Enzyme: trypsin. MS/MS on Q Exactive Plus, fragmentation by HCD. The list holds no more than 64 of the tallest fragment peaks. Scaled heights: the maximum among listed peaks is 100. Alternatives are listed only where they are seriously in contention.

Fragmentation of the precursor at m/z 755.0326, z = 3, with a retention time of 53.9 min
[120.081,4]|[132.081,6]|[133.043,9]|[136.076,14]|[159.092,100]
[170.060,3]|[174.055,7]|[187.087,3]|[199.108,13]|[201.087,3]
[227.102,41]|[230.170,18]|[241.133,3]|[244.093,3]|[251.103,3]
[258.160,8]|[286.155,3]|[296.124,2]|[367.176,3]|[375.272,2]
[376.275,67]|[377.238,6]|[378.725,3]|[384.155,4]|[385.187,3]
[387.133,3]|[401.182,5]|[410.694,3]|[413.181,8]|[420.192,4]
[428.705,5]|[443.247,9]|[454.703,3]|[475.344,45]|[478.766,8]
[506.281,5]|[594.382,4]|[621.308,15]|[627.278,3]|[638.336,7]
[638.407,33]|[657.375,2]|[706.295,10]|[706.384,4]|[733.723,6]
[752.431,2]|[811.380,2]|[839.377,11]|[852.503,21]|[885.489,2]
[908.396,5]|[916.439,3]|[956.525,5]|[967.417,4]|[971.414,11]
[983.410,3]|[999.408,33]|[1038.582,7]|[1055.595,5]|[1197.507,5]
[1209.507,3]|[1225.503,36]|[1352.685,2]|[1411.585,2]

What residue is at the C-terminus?
The residue is lysine (K).

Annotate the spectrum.
mz,ion
159.092,W immonium
376.275,y1
475.344,y2
227.102,int. PE
1225.503,b7
638.407,y3
999.408,b5
852.503,y5
230.170,whole tag
621.308,b3
136.076,Y immonium
199.108,int. PE-CO
839.377,b4
971.414,a5
133.043,C(cam) immonium
413.181,int. PEW
258.160,int. WV-CO
1038.582,y6
377.238,b1
401.182,int. WVD
506.281,b2
1197.507,a7
120.081,F immonium
627.278,int. PEWVD
387.133,int. C(+57.02)PE
286.155,int. WV
811.380,a4
1411.585,b8

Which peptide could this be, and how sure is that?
{"(+229.16)-FEDW(+31.99)C(+57.02)PEWVDYVK(+229.16)": 0.90}

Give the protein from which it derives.
Sulfite reductase (tusE, A0A6P1ZFL0), residues 22 to 34.

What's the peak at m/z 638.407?
Identity of m/z 638.407: y3 - the last 3 residues (YVK), charge 1+.

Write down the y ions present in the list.
y1, y2, y3, y5 and y6.

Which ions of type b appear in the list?
b1, b2, b3, b4, b5, b7 and b8.